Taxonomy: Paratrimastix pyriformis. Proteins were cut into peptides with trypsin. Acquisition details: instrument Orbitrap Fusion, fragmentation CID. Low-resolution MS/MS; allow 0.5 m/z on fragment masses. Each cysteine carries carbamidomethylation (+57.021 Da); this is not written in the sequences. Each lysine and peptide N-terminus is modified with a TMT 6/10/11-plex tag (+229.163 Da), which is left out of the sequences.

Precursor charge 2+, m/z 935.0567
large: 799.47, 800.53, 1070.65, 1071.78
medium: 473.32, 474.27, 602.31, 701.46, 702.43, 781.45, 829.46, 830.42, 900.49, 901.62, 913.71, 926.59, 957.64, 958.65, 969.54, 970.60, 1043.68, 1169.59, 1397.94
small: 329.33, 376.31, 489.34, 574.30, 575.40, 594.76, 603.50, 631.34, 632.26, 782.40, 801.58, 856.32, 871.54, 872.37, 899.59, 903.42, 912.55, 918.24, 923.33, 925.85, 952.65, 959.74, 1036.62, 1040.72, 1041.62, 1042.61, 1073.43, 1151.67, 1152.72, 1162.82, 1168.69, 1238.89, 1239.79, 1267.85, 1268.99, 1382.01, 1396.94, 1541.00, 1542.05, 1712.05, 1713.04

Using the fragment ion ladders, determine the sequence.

The precursor is at m/z 935.0567, its charge is 2+, and its neutral mass is 1868.099 Da.

For the y series, read from the C-terminus and start from water plus a proton (19.018):
y1 376.31: +357.29 = K(+229.16)
y2 473.32: +97.01 = P
y4 631.34: +158.02 = a gap that may be A + S, or G + T (this step gives no order)
y5 702.43: +71.09 = A
y6 799.47: +97.04 = P
y7 912.55: +113.08 = L/I
y8 969.54: +56.99 = G
y9 1040.72: +71.18 = A
y10 1168.69: +127.97 = Q
y 1541.00: +372.31 = a gap consistent with W + W
Last y ion to MH+: 328.11 = V with the terminal +229.16

b ladder from the N-terminus, baseline proton = 1.007:
b1 329.33: +328.32 = V with the terminal +229.16
b2 489.34: +160.01 = C(+57.02)
b3 602.31: +112.97 = L/I
b4 701.46: +99.15 = V
b5 829.46: +128.00 = Q
b6 900.49: +71.03 = A
b7 957.64: +57.15 = G
b8 1070.65: +113.01 = L/I
b10 1238.89: +168.24 = a gap that may be A + P (this step gives no order)
b12 1396.94: +158.05 = a gap that may be A + S, or G + T (this step gives no order)
Remainder from the last b ion to MH+ minus water: 454.16 = a gap that may be K(+229.16) + P (this step gives no order)

The steps fix VCLVQAGLPA[158.05]PK, where a mass stands for residues that they leave open. Leu and Ile weigh the same, so both are written L.

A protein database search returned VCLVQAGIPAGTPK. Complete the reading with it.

158.05 Da is GT, whose residues add up to 158.069.
The peptide's calculated mass is 1868.096 Da.

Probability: 99%
Interpreted peaks: 376.31 is y1, 473.32 is y2, 631.34 is y4, 702.43 is y5, 799.47 is y6, 912.55 is y7, 969.54 is y8, 1040.72 is y9, 1168.69 is y10, 1541.00 is y13, 329.33 is b1, 489.34 is b2, 602.31 is b3, 701.46 is b4, 829.46 is b5, 900.49 is b6, 957.64 is b7, 1070.65 is b8, 1238.89 is b10, 1396.94 is b12, 781.45 is y6-H2O, 952.65 is y8-NH3, 1151.67 is y10-NH3, 574.30 is a3 or y3, 474.27 is y2 M+1, 603.50 is b3 M+1, 632.26 is y4 M+1, 800.53 is y6 M+1, 830.42 is b5 M+1, 1152.72 is y10-NH3 M+1, 1239.79 is b10 M+1